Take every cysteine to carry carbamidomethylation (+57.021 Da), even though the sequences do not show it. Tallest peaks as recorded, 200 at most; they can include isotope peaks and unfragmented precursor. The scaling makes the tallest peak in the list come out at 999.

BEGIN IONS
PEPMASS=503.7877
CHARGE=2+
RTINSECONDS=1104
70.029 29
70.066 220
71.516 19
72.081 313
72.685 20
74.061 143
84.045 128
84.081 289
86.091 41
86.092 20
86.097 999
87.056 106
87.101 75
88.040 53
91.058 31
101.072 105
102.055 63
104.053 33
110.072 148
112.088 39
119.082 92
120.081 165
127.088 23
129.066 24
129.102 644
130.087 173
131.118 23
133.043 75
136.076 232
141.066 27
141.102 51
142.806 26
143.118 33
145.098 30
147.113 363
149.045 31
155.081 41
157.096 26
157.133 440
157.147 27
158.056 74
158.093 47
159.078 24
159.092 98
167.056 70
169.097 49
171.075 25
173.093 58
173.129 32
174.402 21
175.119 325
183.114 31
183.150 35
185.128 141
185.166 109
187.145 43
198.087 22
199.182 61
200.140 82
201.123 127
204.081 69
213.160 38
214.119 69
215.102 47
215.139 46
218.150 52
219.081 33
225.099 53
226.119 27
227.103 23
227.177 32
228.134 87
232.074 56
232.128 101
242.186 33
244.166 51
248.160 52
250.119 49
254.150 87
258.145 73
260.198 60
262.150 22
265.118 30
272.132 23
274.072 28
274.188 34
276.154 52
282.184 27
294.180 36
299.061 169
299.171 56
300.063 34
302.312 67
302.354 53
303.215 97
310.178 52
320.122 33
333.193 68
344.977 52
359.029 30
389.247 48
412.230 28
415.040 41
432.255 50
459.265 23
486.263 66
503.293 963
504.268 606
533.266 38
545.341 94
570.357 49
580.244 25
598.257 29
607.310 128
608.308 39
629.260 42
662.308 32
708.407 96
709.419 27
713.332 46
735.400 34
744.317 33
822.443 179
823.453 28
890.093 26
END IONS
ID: ALNYIEKR
Match probability: 0.99
PTMs: none | Molecular formula: C45H75N13O13 | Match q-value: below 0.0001 | Order not shown by the fragments: A1-L2
Assignments: 86.097 immonium L/I | 157.133 a2 | 175.119 y1 | 84.081 immonium K-NH3 | 136.076 immonium Y | 822.443 y6 | 185.128 b2 | 84.045 immonium E-H2O | 87.056 immonium N | 303.215 y2 | 708.407 y5 | 545.341 y4 | 87.101 immonium L/I M+1 | 102.055 immonium E | 299.171 b3 | 432.255 y3 | 158.093 y1-NH3 | 112.088 immonium R-NH3 | 823.453 y6 M+1 | 459.265 y7-H2O(2+)

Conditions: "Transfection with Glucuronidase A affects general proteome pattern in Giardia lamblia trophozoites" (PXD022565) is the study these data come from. The sample analysed here came from Giardia duodenalis assemblage B. Recorded for this sample: strain: WBC6; material: trophozoites; genotype: wild type (untransfected); medium: modified TYI-S-33. Enzyme: trypsin. How were the spectra acquired? On Q Exactive HF, using HCD.